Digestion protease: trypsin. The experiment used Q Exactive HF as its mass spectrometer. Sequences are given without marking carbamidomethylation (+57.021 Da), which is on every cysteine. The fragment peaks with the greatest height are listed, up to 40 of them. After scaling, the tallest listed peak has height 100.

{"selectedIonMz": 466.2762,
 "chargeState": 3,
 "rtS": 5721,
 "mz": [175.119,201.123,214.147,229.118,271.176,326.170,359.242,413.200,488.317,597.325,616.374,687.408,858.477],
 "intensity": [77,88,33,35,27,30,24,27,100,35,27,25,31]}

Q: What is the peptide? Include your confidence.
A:
#1 SPLDIALAQTVLR, very strong

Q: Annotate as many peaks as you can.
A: 488.317 y4; 201.123 internal TV; 175.119 y1; 597.325 b6; 229.118 internal LD; 326.170 internal PLD; 616.374 y5; 413.200 b4; 271.176 y2-NH3; 687.408 y6

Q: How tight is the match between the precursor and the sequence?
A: We calculate m/z 466.2768, so the error is -1.3 ppm.